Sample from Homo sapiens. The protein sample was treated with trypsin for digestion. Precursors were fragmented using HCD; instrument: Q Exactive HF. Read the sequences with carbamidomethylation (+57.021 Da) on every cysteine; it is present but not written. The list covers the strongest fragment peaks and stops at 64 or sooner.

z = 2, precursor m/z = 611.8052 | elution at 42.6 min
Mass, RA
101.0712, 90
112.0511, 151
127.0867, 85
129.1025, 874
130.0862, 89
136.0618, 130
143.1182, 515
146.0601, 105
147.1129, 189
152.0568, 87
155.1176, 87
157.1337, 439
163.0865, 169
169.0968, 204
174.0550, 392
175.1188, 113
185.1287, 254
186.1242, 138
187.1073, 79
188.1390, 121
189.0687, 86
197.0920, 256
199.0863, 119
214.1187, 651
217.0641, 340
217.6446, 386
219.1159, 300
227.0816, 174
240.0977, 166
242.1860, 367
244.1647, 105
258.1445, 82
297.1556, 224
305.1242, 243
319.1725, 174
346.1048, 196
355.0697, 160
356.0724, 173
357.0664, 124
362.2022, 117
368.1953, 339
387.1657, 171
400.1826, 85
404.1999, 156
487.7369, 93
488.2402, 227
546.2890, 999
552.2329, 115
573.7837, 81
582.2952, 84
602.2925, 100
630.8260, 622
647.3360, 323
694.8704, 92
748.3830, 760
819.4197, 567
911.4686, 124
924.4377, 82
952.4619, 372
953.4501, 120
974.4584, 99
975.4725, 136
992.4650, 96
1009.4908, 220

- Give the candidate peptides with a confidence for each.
  * VNW[Trp->Kynurenin]ATTPSSQK: high

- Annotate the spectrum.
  [(101.0712, "immonium Q"), (129.1025, "y1-18"), (130.0862, "y1-17"), (147.1129, "y1"), (186.1242, "a2"), (197.0920, "b2-17"), (214.1187, "b2"), (258.1445, "y2-17"), (362.2022, "y3"), (387.1657, "b3-17"), (400.1826, "PSSQ internal"), (546.2890, "y5"), (647.3360, "y6"), (748.3830, "y7"), (819.4197, "y8"), (992.4650, "y9-17"), (1009.4908, "y9")]

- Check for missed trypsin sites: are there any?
  None.

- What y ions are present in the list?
  y1, y3, y5, y6, y7, y8 and y9.

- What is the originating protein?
  Cytotoxic granule associated RNA binding protein TIA1 (TIA1, P31483), residues 78 to 88 (other genes whose proteins hold it: 1).